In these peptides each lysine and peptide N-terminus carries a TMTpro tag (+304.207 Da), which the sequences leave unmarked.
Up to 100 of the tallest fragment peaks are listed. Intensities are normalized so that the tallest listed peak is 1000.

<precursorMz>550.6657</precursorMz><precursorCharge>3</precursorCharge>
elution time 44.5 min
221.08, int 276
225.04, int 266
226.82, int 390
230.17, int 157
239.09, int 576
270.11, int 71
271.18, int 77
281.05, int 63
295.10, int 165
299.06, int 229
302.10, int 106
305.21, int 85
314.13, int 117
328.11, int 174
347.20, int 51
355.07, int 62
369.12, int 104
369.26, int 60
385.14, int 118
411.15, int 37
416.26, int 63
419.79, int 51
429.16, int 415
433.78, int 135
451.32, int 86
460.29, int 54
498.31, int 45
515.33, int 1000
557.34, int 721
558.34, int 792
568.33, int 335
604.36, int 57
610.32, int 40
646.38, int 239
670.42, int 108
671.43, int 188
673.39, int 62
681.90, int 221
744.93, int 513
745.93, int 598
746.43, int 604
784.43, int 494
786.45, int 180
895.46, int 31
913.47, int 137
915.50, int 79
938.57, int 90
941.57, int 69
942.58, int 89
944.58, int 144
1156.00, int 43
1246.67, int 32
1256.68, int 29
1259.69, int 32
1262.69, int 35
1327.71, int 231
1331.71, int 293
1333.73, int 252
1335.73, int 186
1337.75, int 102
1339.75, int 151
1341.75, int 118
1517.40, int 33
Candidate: KEPGDVGAIR (99%)
Formula: C60[13C]14H126N16[15N]4O21 | Precursor mass error: -0.3 ppm | Bond coverage: 6 of 9 | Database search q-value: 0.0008 | Protein: Uncharacterized protein (Bd1593, Q6MMN3) | Position in protein: 146-155 | Protein's organism: Bdellovibrio bacteriovorus | Precursor neutral mass: 1648.975 Da | Stretches of unproven order: P3-D5, I9-R10
Assigned peaks:
m/z 515.33: y5
m/z 784.43: y8
m/z 568.33: b5++
m/z 646.38: b7++
m/z 681.90: b8++
m/z 913.47: y9
m/z 433.78: b2++
m/z 305.21: cleaved tag
m/z 271.18: y2-NH3
m/z 270.11: int PGD
m/z 416.26: y4
m/z 673.39: b8-NH3++
m/z 369.26: b1++
m/z 498.31: y5-NH3
m/z 895.46: y9-H2O

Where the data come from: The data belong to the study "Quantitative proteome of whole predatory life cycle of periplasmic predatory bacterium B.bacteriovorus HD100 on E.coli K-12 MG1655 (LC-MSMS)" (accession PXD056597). The sample under study is from Bdellovibrio bacteriovorus HD100. Sample conditions: strain: HD100 and K-12 MG1655; material: cell pellet; genotype: wild type; medium: Ca/HEPES buffer. Cleavage enzyme: trypsin. The instrument in this experiment was Orbitrap Fusion Lumos.